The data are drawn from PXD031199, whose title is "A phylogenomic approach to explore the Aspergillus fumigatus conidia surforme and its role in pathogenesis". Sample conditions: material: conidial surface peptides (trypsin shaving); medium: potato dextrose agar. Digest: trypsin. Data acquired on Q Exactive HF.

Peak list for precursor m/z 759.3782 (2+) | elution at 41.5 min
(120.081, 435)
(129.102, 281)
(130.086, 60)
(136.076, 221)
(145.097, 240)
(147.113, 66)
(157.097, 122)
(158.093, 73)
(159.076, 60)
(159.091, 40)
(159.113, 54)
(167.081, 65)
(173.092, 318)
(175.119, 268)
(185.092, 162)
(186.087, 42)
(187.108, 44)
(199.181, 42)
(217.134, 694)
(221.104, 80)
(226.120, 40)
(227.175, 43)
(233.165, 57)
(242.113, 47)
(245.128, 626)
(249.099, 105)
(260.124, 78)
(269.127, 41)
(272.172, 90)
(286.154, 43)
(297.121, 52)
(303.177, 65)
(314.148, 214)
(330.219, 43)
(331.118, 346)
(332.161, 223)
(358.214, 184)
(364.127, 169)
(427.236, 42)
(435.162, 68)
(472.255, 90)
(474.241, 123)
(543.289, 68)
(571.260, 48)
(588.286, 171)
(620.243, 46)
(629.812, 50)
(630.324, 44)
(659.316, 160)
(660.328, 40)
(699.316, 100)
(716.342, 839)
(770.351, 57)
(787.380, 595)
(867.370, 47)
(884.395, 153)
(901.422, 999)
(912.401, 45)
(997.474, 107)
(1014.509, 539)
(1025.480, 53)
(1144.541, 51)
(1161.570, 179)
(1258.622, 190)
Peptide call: TASPFLNAGANGNGAR 99%
Calculated mass: 1516.7383 Da
Mass error: +2.4 ppm
Bonds covered: 12 of 15
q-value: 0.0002
Observed mass: 1516.742 Da
Order not fixed by the main ion series: T1-A2, G12-N13, G14-A15
Fragment assignments:
ion	m/z
F immonium	120.081
a2	145.097
internal-SP-CO	157.097
y1-NH3	158.093
internal-AS	159.076
internal-SP-H2O	167.081
b2	173.092
y1	175.119
internal-SP	185.092
internal-NA	186.087
internal-PF-CO	217.134
b3-H2O	242.113
internal-PF	245.128
b3	260.124
y3-NH3	286.154
y3	303.177
internal-SPF-H2O	314.148
internal-SPF	332.161
internal-PFL	358.214
internal-PFLN	472.255
y5	474.241
internal-PFLNA	543.289
y6-NH3	571.260
y6	588.286
y13²⁺	629.812
y7	659.316
y8-NH3	699.316
y8	716.342
y9-NH3	770.351
y9	787.380
y10-NH3	884.395
y10	901.422
y11-NH3	997.474
y11	1014.509
y12-NH3	1144.541
y12	1161.570
y13	1258.622